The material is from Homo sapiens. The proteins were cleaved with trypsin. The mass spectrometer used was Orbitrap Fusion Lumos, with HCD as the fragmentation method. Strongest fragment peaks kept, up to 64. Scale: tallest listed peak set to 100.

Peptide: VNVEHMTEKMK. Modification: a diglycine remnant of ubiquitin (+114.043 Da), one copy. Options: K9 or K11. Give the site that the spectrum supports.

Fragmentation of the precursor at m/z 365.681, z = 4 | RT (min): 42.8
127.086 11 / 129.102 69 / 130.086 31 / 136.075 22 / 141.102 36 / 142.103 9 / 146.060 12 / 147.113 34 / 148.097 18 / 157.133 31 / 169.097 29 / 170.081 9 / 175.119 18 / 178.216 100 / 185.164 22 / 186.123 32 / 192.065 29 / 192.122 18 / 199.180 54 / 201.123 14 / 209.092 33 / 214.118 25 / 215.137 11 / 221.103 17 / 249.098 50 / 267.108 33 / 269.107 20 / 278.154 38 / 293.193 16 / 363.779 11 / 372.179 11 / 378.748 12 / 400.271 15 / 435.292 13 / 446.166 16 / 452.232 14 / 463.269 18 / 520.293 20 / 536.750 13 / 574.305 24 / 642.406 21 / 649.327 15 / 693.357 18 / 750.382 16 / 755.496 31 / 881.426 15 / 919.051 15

The site is K9: VNVEHMTEK[GG]MK. On the basis of y1 at 147.113 and y2 at 278.154, the site that fits is K9, not K11.

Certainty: 0.99
Fragment ions: 129.102: y1-H2O | 130.086: y1-NH3 | 147.113: y1 | 186.123: a2 | 214.118: b2 | 278.154: y2 | 520.293: y3 | 649.327: y4 | 750.382: y5 | 881.426: y6